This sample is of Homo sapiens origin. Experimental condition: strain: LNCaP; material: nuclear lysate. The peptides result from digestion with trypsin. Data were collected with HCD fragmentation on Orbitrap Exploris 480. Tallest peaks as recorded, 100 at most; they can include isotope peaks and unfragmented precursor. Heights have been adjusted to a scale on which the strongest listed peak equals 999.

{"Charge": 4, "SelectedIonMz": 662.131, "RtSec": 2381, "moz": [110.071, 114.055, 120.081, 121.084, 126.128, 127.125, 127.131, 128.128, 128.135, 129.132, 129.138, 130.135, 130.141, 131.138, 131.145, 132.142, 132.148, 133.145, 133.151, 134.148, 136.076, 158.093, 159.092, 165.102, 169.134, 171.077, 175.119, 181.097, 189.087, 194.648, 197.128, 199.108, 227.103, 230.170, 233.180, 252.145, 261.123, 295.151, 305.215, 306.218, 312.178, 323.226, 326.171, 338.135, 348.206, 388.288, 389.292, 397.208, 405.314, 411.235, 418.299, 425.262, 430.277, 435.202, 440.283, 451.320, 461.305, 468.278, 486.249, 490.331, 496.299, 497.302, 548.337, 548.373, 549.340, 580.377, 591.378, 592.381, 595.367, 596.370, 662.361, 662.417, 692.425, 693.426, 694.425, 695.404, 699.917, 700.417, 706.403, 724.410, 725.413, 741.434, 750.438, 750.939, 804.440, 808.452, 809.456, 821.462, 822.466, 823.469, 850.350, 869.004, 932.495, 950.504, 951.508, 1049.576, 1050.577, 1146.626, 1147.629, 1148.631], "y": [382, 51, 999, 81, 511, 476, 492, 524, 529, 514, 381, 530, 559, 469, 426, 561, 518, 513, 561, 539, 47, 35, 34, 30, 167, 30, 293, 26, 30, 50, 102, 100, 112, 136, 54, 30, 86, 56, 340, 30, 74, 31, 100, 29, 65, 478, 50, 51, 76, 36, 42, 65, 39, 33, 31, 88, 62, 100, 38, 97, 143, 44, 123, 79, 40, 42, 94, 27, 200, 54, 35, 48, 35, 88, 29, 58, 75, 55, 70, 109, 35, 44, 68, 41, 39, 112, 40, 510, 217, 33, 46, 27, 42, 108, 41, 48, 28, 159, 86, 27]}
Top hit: [Acetyl]-AFK[TMTpro]DTGK[TMTpro]TPVEPEVAIHR
Confidence: high
Molecular formula: C107[13C]14H195N27[15N]4O34
Calculated monoisotopic mass: 2644.4834 Da
Matched intensity: 89%
Bonds covered: 16 of 17
Fragment annotation:
- 175.12: y1
- 312.18: y2
- 425.26: y3
- 496.30: y4
- 595.37: y5
- 724.41: y6
- 821.46: y7
- 411.24: y7²⁺
- 950.50: y8
- 1049.58: y9
- 1146.63: y10
- 869.00: y13²⁺
- 114.06: b1
- 261.12: b2
- 693.43: b3
- 808.45: b4
- 699.92: b7²⁺
- 750.44: b8²⁺
- 158.09: y1-NH3
- 295.15: y2-NH3
- 706.40: y6-H2O
- 804.44: y7-NH3
- 932.50: y8-H2O
- 741.43: b8-H2O²⁺
- 169.13: internal PV-CO
- 181.10: internal TP-H2O
- 197.13: internal PV
- 199.11: internal TP
- 227.10: internal EP
- 326.17: internal PVE
- 397.21: internal PEVA
- 490.33: internal GK[TMTpro]
- 548.34: internal K[TMTpro]D
- 580.38: internal FK[TMTpro]
- 591.38: internal TGK[TMTpro]
- 692.43: internal TGK[TMTpro]T
- 695.40: internal FK[TMTpro]D
- 110.07: immonium H
- 120.08: immonium F
- 305.22: tag ion
- 126.13: reporter
- 127.13: reporter
- 127.13: reporter
- 128.13: reporter
- 128.14: reporter
- 129.13: reporter
- 129.14: reporter
- 130.14: reporter
- 130.14: reporter
- 131.14: reporter
- 131.15: reporter
- 132.14: reporter
- 132.15: reporter
- 133.15: reporter
- 133.15: reporter
- 134.15: reporter
- 121.08: immonium F M+1
- 306.22: tag ion M+1
- 497.30: y4 M+1
- 549.34: internal K[TMTpro]D M+1
- 592.38: internal TGK[TMTpro] M+1
- 596.37: y5 M+1
- 694.43: b3 M+1
- 700.42: b7²⁺ M+1
- 725.41: y6 M+1
- 750.94: b8²⁺ M+1
- 809.46: b4 M+1
- 822.47: y7 M+1
- 823.47: y7 M+2
- 951.51: y8 M+1
- 1050.58: y9 M+1
- 1147.63: y10 M+1
- 1148.63: y10 M+2